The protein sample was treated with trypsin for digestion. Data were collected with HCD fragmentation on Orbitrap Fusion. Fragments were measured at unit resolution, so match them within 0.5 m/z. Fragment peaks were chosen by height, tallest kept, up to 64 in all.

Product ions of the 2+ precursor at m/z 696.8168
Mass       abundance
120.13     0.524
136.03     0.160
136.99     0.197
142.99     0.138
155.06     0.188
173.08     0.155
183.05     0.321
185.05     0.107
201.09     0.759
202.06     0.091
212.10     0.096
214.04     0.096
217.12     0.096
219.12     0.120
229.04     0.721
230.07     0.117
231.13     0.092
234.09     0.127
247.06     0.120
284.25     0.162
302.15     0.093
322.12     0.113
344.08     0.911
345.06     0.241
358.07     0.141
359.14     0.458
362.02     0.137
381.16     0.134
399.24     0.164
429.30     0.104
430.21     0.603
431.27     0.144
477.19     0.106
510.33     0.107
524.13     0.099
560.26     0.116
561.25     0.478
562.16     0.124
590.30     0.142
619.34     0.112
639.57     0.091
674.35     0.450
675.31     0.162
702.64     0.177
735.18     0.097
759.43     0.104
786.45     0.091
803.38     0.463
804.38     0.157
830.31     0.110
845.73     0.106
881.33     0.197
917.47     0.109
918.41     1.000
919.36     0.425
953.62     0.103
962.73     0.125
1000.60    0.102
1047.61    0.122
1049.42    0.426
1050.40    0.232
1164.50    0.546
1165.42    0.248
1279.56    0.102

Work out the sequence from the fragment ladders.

A precursor at m/z 696.8168 with charge 2+ means a neutral mass of 1391.619 Da.

With water plus a proton (19.018) as the starting point, the y ladder from the C-terminus reads:
y(n) 155.06: +136.04 = a gap (residues unknown)
y(n) 302.15: +147.09 = F
y(n) 359.14: +56.99 = G
y(n) 430.21: +71.07 = A
y(n) 561.25: +131.04 = M
y(n) 674.35: +113.10 = L/I
y(n) 803.38: +129.03 = E
y(n) 918.41: +115.03 = D
y(n) 1049.42: +131.01 = M
y(n) 1164.50: +115.08 = D
y(n) 1279.56: +115.06 = D
Going from the last y ion to the whole peptide (MH+): 113.07 = L/I

b series read N-terminus first; origin at a proton (1.007):
b2 229.04: +228.03 = a gap that may be D + L/I, or E + V, or M + P, or N + N (this step gives no order)
b3 344.08: +115.04 = D
b5 590.30: +246.22 = a gap that may be D + M, or F + V, or M(+15.99) + V (this step gives no order)

What the steps support is LDDMDELMAGF{136.04}; they leave the rest open. L is written for L/I.

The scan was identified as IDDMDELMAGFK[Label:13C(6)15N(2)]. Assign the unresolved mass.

K[Label:13C(6)15N(2)] weighs 136.109, for the gap of 136.04.
Peptide mass: 1391.619 Da (calculated).

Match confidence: near certain
Fragment assignments:
- 918.41: y(8)
- 344.08: b(3)
- 201.09: a(2)
- 229.04: b(2)
- 430.21: y(4)
- 1164.50: y(10)
- 120.13: imm(F)
- 561.25: y(5)
- 803.38: y(7)
- 359.14: y(3)
- 674.35: y(6)
- 1049.42: y(9)
- 919.36: y(8) isotope
- 1165.42: y(10) isotope
- 1050.40: y(9) isotope
- 136.99: y(1)-H2O
- 155.06: y(1)
- 675.31: y(6) isotope
- 804.38: y(7) isotope
- 431.27: y(4) isotope
- 590.30: b(5)
- 1279.56: y(11)
- 302.15: y(2)